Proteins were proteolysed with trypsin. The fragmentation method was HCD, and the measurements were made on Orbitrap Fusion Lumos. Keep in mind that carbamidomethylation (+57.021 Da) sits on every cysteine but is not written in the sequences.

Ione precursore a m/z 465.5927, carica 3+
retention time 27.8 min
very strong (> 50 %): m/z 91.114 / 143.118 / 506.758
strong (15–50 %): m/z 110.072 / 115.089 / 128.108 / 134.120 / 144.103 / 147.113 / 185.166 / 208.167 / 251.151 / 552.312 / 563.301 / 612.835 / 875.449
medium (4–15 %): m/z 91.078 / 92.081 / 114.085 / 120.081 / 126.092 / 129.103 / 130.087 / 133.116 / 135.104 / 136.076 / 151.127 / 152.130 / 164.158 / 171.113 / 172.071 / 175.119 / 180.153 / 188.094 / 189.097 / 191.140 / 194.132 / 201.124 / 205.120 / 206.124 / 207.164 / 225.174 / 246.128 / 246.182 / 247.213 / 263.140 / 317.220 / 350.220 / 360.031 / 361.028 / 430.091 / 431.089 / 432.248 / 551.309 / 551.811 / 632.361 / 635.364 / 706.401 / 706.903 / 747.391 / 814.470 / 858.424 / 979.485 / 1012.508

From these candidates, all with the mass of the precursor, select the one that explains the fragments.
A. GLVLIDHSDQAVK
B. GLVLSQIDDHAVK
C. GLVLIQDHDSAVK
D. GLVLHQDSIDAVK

(D)
The b and y ion matches total 8 for A, 8 for B, 8 for C and 12 for D.

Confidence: confident
Peak labels: immonium H = 110.072, y(1)-H2O = 129.103, y(1)-NH3 = 130.087, a(2) = 143.118, y(1) = 147.113, b(2) = 171.113, y(2) = 246.182, y(3) = 317.220, internal VLH = 350.220, y(4) = 432.248, y(9)++ = 506.758, y(10)++ = 563.301, y(11)++ = 612.835, y(6) = 632.361, y(7) = 747.391, y(8)-NH3 = 858.424, y(8) = 875.449, y(9) = 1012.508